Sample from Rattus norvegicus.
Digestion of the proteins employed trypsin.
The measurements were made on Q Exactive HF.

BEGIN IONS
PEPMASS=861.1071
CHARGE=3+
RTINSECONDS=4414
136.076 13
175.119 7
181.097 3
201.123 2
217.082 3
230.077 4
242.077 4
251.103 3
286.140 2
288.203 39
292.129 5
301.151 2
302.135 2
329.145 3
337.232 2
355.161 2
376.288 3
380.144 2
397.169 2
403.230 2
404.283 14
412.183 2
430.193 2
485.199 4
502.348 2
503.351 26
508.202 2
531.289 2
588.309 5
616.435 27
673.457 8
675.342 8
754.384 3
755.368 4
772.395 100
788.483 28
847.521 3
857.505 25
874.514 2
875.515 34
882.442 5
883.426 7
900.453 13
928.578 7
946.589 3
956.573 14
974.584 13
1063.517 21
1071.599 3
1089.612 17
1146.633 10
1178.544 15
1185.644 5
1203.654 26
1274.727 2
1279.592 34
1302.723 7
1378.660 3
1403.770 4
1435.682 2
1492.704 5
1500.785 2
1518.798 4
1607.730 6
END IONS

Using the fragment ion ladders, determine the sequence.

The precursor at m/z 861.1071, charge 3+, has a neutral mass of 2580.299 Da.

y series, read from the C-terminus, beginning at water plus a proton (19.018):
y1 175.119: +156.101 = R
y2 288.203: +113.084 = L/I
y3 403.230: +115.027 = D
y 531.289: +128.059 = a gap (could be Q, or A + G, in either order)
y 588.309: +57.020 = G
y 675.342: +87.033 = S
y 772.395: +97.053 = P
y 900.453: +128.058 = Q
y 1063.517: +163.064 = Y
y 1178.544: +115.027 = D
y 1279.592: +101.048 = T
y 1378.660: +99.068 = V
y 1435.682: +57.022 = G
y 1492.704: +57.022 = G
y 1607.730: +115.026 = D
Beyond the last y ion, up to the whole peptide (MH+): 973.58 = an unresolved gap

Reading the b ions from the N-terminus, with a proton (1.007) as the start:
b1 404.283: +403.276 = V with the terminal +304.21
b2 503.351: +99.068 = V
b3 616.435: +113.084 = L/I
b4 673.457: +57.022 = G
b5 788.483: +115.026 = D
b6 875.515: +87.032 = S
b7 974.584: +99.069 = V
b8 1089.612: +115.028 = D
b9 1146.633: +57.021 = G
b10 1203.654: +57.021 = G
b11 1302.723: +99.069 = V
b12 1403.770: +101.047 = T
b13 1518.798: +115.028 = D

Putting the steps together: [TMTpro]-VVLGDSVDGGVTDYQPSG[gap 128.059]DLR. This is not a full sequence. Any L could be I.

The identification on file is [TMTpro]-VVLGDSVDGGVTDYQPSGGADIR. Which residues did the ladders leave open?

The gap of 128.059 is GA, calculated 128.059.
Peptide mass: 2580.299 Da (calculated).

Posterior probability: 0.99
Fragment ions:
136.076,immonium Y
175.119,y1
201.123,internal VT
217.082,internal TD
230.077,internal DGG
286.140,internal LGD
288.203,y2
292.129,internal YQ
302.135,internal DSV
329.145,internal VDGG
376.288,a1
380.144,internal TDY
403.230,y3
404.283,b1
485.199,internal PSGGAD
503.351,b2
508.202,internal TDYQ
531.289,y5
588.309,y6
616.435,b3
673.457,b4
675.342,y7
754.384,y8-H2O
755.368,y8-NH3
772.395,y8
788.483,b5
847.521,a6
857.505,b6-H2O
875.515,b6
882.442,y9-H2O
883.426,y9-NH3
900.453,y9
946.589,a7
956.573,b7-H2O
974.584,b7
1063.517,y10
1071.599,b8-H2O
1089.612,b8
1146.633,b9
1178.544,y11
1185.644,b10-H2O
1203.654,b10
1274.727,a11
1279.592,y12
1302.723,b11
1378.660,y13
1403.770,b12
1435.682,y14
1492.704,y15
1500.785,b13-H2O
1518.798,b13
1607.730,y16